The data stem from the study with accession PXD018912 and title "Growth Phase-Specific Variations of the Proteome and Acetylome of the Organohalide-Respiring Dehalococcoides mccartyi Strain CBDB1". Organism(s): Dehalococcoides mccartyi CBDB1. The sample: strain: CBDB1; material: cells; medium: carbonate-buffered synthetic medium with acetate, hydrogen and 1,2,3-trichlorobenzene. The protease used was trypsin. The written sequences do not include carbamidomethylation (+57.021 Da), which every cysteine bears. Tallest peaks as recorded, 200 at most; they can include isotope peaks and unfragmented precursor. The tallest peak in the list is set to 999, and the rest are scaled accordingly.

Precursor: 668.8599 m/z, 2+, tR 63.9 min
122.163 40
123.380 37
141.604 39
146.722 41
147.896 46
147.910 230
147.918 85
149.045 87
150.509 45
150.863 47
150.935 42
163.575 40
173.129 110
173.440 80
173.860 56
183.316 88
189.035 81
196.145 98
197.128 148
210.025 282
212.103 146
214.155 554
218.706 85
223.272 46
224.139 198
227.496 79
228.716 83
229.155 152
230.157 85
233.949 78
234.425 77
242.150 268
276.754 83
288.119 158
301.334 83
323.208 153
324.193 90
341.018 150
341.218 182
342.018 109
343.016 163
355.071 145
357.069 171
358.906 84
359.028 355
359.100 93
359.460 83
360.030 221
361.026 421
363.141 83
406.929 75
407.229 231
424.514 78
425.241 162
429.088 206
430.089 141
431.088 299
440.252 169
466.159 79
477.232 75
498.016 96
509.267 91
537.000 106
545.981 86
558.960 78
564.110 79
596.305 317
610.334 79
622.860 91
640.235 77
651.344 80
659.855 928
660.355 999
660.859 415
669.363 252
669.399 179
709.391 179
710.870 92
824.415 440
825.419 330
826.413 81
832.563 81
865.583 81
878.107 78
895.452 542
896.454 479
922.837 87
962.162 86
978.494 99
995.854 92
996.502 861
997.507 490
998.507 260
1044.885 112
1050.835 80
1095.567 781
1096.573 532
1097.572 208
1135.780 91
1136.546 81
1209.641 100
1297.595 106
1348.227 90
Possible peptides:
  QLVTADISFGSAK	very strong, 99%
Modified residues: none; Molecular formula: C59H97N15O20; Precursor error: +1.4 ppm; Taxon: Dehalococcoides mccartyi; Stretches of unproven order: Q1-L2, F9-K13
Peak annotations:
ion	m/z
a2	214.155
b2-H2O	224.139
b2	242.150
int TAD	288.119
b3-H2O	323.208
b3-NH3	324.193
b3	341.218
b4-NH3	425.241
y5	509.267
y6	596.305
p-H2O 2+	659.855
p-H2O 2+ iso1	660.355
p-H2O 2+ iso2	660.859
y7	709.391
y8	824.415
y8 iso1	825.419
y9	895.452
y9 iso1	896.454
y10-H2O	978.494
y10	996.502
y10 iso1	997.507
y10 iso2	998.507
y11	1095.567
y11 iso1	1096.573
y11 iso2	1097.572